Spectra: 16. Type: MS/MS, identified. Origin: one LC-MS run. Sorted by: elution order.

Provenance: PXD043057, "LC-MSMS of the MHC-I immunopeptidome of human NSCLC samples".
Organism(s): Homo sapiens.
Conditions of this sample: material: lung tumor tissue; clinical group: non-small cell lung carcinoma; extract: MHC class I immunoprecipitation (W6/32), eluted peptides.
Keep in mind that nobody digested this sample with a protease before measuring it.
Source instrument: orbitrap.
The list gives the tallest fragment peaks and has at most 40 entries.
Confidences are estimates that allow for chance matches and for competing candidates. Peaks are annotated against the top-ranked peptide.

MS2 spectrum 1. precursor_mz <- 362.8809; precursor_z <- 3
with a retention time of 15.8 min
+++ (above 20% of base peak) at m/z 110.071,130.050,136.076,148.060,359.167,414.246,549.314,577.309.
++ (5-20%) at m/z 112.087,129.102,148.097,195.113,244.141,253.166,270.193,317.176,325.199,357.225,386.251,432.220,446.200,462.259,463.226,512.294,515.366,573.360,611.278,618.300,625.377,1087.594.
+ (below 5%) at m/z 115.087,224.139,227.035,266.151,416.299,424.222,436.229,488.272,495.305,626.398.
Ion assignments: 110.071 immonium H, 325.199 b3, 512.294 y4, 625.377 y5, 112.087 immonium R-NH3, 462.259 b4
Interpretation: RPAHLSRHL
Match probability: 85%
Modifications: none
Precursor error: +0.2 ppm
Protein's organism: Homo sapiens
Observed mass: 1085.621 Da
Order not shown by the fragments: R1-A3, S6-L9
Likely interfering peptide: RSDSQVRKL, 3+, precursor 363.54. Ions: 244.141 b2, 359.167 b3, 416.299 y3, 446.200 b4, 515.366 y4

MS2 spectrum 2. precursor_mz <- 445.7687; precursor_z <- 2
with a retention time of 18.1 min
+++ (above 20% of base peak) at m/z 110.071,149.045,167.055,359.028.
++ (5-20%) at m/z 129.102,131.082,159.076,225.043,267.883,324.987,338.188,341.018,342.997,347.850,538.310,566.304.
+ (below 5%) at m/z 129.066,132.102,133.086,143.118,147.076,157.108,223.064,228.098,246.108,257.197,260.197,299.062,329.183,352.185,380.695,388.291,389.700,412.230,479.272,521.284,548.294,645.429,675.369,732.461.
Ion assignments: 159.076 b2, 131.082 a2, 732.461 y7, 260.197 y2, 228.098 b3-H2O, 388.291 y3, 645.429 y6, 246.108 b3, 132.102 y1
Interpretation: ASSSAVKKL
Match probability: 90%
Modifications: none
Precursor error: -0.5 ppm
Protein's organism: Homo sapiens
Observed mass: 889.523 Da
Order not shown by the fragments: A1-S2, S4-V6

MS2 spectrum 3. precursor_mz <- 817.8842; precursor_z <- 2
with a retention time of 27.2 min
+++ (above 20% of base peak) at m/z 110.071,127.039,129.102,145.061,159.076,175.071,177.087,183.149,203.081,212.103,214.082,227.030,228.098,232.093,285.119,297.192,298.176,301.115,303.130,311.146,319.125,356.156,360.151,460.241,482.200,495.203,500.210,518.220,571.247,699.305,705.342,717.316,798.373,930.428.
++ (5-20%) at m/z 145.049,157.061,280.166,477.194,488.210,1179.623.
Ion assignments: 177.087 y2, 214.082 internal-SGS-H2O, 175.071 internal-SS, 930.428 b12, 159.076 b2, 212.103 b3-H2O, 571.247 b8-H2O, 495.203 y6, 699.305 b9-H2O, 303.130 y4-H2O, 500.210 b7-H2O, 798.373 b10-H2O, 319.125 internal-SSGS, 705.342 y8, 298.176 internal-PIS, 356.156 b5-H2O, 145.061 internal-SG, 717.316 b9, 232.093 internal-SGS, 518.220 b7, 157.061 internal-SS-H2O, 477.194 y6-H2O, 280.166 internal-PIS-H2O
Interpretation: ASASGSGAQVGGPISSGSSA
Match probability: 90%
Modifications: none
Precursor error: -0.3 ppm
Protein's organism: Homo sapiens
Observed mass: 1633.754 Da
Order not shown by the fragments: A1-S2, A3-G7, A8-Q9, V10-G12, P13-I14, S15-S18, S19-A20

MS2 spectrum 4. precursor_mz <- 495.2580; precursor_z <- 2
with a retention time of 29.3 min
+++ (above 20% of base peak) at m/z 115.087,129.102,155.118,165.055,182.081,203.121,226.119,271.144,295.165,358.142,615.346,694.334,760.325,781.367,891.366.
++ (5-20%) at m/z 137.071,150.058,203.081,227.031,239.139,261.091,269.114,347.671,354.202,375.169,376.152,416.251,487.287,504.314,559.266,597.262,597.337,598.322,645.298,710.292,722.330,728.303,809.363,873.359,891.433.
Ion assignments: 358.142 y3-NH3, 615.346 b6, 487.287 b5, 375.169 y3, 150.058 y1, 598.322 b6-NH3, 261.091 y2-NH3, 416.251 b4, 597.337 b6-H2O
Interpretation: KSSLAQPQM
Match probability: 90%
Modifications: none
Precursor error: +0.3 ppm
Protein's organism: Homo sapiens
Observed mass: 988.501 Da
Order not shown by the fragments: K1-L4, P7-Q8
Likely interfering peptide: VMDRGYSY, 2+, precursor 495.72. Ions: 182.081 y1, 269.114 y2, 559.266 b5, 645.298 y5, 722.330 b6, 760.325 y6, 809.363 b7, 891.366 y7

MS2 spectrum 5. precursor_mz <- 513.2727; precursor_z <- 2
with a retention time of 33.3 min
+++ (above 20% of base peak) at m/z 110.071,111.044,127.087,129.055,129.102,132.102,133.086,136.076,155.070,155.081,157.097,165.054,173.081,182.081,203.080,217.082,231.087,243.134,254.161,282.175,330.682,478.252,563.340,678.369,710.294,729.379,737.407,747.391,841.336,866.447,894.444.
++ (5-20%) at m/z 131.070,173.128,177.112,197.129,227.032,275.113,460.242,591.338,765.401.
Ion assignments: 478.252 b4, 866.447 a8, 737.407 a7, 132.102 y1, 254.161 b2, 678.369 b6, 747.391 b7-H2O, 563.340 a5, 110.071 immonium H, 243.134 y2-H2O, 894.444 b8, 330.682 b6-H2O²⁺, 765.401 b7, 460.242 b4-H2O, 591.338 b5
Interpretation: RPHSLSSEL
Match probability: 99%
Modifications: none
Precursor error: +0.7 ppm
Protein's organism: Homo sapiens
Observed mass: 1024.531 Da
Order not shown by the fragments: R1-P2, H3-S4

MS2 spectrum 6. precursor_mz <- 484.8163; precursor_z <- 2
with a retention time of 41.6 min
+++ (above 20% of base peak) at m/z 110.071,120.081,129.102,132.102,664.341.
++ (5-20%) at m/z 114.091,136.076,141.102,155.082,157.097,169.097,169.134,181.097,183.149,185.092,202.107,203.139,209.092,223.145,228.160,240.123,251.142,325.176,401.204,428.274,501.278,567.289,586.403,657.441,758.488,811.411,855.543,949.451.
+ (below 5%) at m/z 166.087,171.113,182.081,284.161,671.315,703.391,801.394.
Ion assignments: 132.102 y1, 114.091 y1-H2O, 758.488 y7, 657.441 y6, 428.274 y8²⁺, 586.403 y5, 183.149 a2, 855.543 y8
Interpretation: LPTALKGRL
Match probability: 90%
Modifications: none
Precursor error: +0.2 ppm
Protein's organism: Homo sapiens
Observed mass: 967.618 Da
Order not shown by the fragments: L5-R8

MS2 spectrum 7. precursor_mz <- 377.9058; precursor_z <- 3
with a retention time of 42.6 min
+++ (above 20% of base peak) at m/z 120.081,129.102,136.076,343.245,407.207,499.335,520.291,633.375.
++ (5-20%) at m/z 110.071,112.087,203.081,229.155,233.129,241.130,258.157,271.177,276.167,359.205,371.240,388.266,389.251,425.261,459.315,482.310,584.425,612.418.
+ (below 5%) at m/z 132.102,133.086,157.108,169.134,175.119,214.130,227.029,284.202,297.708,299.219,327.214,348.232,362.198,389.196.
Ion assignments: 520.291 y4, 499.335 b4, 633.375 y5, 343.245 a3, 371.240 b3, 389.251 y3, 584.425 a5, 258.157 b2, 612.418 b5, 241.130 b2-NH3, 482.310 b4-NH3, 112.087 immonium R-NH3, 271.177 y2-NH3, 132.102 y1, 297.708 b5-H2O²⁺, 389.196 internal-MTR
Interpretation: RTLKIMTRL
Match probability: 99%
Modifications: none
Precursor error: -0.2 ppm
Protein's organism: Homo sapiens
Observed mass: 1130.696 Da
Order not shown by the fragments: R1-T2, T7-R8

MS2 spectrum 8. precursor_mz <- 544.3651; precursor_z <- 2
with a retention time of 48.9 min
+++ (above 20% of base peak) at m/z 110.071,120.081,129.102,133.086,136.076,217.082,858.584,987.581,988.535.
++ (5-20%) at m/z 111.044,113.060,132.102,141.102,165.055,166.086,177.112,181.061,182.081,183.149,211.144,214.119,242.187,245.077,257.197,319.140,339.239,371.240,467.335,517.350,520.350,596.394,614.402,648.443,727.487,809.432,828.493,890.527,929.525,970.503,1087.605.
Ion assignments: 120.081 immonium F, 858.584 y7, 648.443 y5, 520.350 y4, 132.102 y1
Interpretation: KTPLKKFLL
Match probability: 99%
Modifications: none
Precursor error: -0.8 ppm
Protein's organism: Homo sapiens
Observed mass: 1086.716 Da
Order not shown by the fragments: K1-T2, P3-L4, K6-L8

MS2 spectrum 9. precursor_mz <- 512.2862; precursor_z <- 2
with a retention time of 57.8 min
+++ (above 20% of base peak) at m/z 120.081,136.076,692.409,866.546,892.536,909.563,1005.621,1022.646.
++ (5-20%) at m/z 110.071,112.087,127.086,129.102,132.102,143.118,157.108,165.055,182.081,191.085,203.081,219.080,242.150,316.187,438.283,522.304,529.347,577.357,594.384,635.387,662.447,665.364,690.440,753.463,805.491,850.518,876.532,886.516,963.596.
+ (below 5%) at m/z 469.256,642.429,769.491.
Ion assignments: 692.409 y6, 136.076 immonium Y, 805.491 y7, 182.081 y1, 191.085 a2, 219.080 b2, 522.304 y4, 112.087 immonium R-NH3, 242.150 internal-ALG, 635.387 y5, 876.532 y8
Interpretation: M[+15.9949]ALGLALRY
Match probability: 99%
Modifications: oxidation on M1
Precursor error: -0.4 ppm
Protein's organism: Homo sapiens
Observed mass: 1022.558 Da
Order not shown by the fragments: A6-R8

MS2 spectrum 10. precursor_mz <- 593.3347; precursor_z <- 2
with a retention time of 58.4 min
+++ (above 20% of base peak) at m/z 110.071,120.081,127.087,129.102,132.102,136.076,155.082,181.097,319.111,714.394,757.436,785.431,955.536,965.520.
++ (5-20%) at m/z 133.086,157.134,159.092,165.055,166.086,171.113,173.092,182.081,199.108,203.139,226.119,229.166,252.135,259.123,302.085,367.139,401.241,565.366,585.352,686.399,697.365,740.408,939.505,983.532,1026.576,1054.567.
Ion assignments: 785.431 b7, 714.394 b6, 120.081 immonium F, 757.436 a7, 965.520 b9-H2O, 955.536 a9, 132.102 y1, 181.097 internal-PT-H2O, 155.082 internal-TA-H2O, 686.399 a6, 983.532 b9, 1026.576 a10, 171.113 internal-PT-CO, 203.139 y2, 585.352 b5, 199.108 internal-PT, 173.092 internal-TA, 401.241 y4, 1054.567 b10, 697.365 b6-NH3
Interpretation: RPFLAEAPTAL
Match probability: 90%
Other possibilities: RPLFAEAPTAL (10%)
Modifications: none
Precursor error: -0.4 ppm
Protein's organism: Homo sapiens
Observed mass: 1184.655 Da
Order not shown by the fragments: R1-A5, P8-T9

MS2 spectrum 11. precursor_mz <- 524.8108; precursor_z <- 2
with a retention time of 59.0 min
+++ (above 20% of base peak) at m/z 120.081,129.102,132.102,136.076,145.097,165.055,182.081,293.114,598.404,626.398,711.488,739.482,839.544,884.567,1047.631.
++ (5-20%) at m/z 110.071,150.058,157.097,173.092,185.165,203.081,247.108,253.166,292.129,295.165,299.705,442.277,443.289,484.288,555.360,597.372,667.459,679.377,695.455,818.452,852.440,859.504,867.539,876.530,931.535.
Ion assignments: 136.076 immonium Y, 626.398 b6, 711.488 a7, 739.482 b7, 182.081 y1, 598.404 a6, 145.097 a2, 839.544 a8, 293.114 y2-NH3, 867.539 b8, 292.129 y2-H2O, 442.277 b4, 173.092 b2, 555.360 b5, 876.530 y7, 859.504 y7-NH3
Interpretation: TALRLALQY
Match probability: 99%
Modifications: none
Precursor error: -0.6 ppm
Protein's organism: Homo sapiens
Observed mass: 1047.607 Da
Order not shown by the fragments: T1-A2, L3-R4

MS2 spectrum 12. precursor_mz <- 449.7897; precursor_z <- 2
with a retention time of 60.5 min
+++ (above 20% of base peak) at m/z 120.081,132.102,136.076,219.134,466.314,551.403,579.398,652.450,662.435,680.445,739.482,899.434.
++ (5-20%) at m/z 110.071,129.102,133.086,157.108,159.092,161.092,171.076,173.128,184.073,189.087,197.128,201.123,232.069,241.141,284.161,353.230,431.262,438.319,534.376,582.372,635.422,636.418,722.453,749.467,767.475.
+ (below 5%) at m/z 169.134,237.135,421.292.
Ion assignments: 132.102 y1, 466.314 b4, 579.398 b5, 662.435 b6-H2O, 219.134 y2, 551.403 a5, 652.450 a6, 739.482 a7, 680.445 b6, 438.319 a4, 767.475 b7, 353.230 b3, 749.467 b7-H2O, 201.123 y2-H2O, 189.087 internal-TS, 161.092 internal-TS-CO, 197.128 internal-PV, 171.076 internal-TS-H2O, 237.135 b2-NH3, 169.134 internal-PV-CO
Interpretation: RPVLLTSL
Match probability: 99%
Modifications: none
Precursor error: +0.1 ppm
Protein's organism: Homo sapiens
Observed mass: 897.565 Da
Order not shown by the fragments: R1-V3

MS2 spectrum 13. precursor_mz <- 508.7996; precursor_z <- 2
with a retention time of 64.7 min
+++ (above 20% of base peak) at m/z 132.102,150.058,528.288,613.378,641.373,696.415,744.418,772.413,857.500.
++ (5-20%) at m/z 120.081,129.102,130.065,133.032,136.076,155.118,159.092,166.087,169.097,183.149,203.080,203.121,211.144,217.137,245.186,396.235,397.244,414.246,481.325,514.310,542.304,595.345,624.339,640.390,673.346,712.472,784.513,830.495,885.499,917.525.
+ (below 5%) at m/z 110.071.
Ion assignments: 613.378 a6, 772.413 b7, 744.418 a7, 641.373 b6, 528.288 b5, 857.500 a8, 132.102 y1, 245.186 y2, 396.235 b4-H2O, 917.525 y8, 414.246 b4, 885.499 b8, 830.495 y7, 169.097 b2-H2O
Interpretation: VSARNIMLL
Match probability: 98%
Modifications: none
Precursor error: -0.2 ppm
Protein's organism: Homo sapiens
Observed mass: 1015.585 Da
Order not shown by the fragments: A3-R4

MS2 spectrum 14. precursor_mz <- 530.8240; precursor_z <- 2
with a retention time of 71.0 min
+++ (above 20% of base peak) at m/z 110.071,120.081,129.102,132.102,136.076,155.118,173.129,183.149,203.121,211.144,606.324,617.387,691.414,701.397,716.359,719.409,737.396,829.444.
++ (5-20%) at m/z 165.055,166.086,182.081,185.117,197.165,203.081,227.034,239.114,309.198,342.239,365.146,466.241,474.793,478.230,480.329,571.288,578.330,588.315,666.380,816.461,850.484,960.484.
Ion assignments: 719.409 b6, 136.076 immonium Y, 691.414 a6, 132.102 y1, 606.324 b5, 701.397 b6-H2O, 365.146 internal-NSY, 478.230 internal-INSY, 578.330 a5, 342.239 y3, 816.461 b7, 588.315 b5-H2O
Interpretation: KINSYIPIL
Match probability: 98%
Modifications: none
Precursor error: +0.6 ppm
Protein's organism: Homo sapiens
Observed mass: 1059.633 Da
Order not shown by the fragments: K1-Y5

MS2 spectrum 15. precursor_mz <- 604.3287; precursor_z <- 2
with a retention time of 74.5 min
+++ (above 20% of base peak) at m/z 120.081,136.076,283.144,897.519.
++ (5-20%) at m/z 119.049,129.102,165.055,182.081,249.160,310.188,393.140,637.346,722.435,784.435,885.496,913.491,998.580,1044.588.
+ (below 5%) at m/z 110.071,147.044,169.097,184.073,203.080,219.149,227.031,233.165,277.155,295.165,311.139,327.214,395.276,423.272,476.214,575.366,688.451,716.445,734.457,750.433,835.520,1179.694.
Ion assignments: 136.076 immonium Y, 897.519 y7, 283.144 a2, 120.081 immonium F, 784.435 y6, 1044.588 y8, 182.081 y1, 885.496 a7, 637.346 b5, 722.435 a6, 913.491 b7, 750.433 b6, 311.139 b2, 277.155 y2-H2O, 327.214 internal-IGR, 295.165 y2
Interpretation: YFIGRIYLY
Match probability: 99%
Modifications: none
Precursor error: -0.7 ppm
Protein's organism: Homo sapiens
Observed mass: 1206.643 Da
Order not shown by the fragments: G4-R5

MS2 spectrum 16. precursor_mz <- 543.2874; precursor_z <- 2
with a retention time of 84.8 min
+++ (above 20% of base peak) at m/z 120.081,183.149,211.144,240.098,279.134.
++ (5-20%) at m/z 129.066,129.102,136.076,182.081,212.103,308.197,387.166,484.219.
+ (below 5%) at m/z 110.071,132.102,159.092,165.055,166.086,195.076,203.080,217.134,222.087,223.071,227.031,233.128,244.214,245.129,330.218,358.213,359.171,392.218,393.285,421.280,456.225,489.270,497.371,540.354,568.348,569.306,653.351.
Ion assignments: 279.134 y2, 120.081 immonium F, 183.149 internal-PI-CO, 211.144 internal-PI, 240.098 b2, 387.166 b3, 136.076 immonium Y, 308.197 internal-PIP, 182.081 y1, 212.103 a2, 484.219 b4, 421.280 internal-PIPL, 359.171 a3, 245.129 internal-FP, 456.225 a4, 217.134 internal-FP-CO, 489.270 y4, 358.213 internal-FPI, 222.087 b2-H2O, 392.218 y3, 223.071 b2-NH3
Interpretation: [-17.0265]-QQFPIPLPY
Match probability: 99%
Modifications: cyclisation to pyroglutamate on the N-terminus
Precursor error: +0.8 ppm
Protein's organism: Homo sapiens
Observed mass: 1084.560 Da
Order not shown by the fragments: Q1-Q2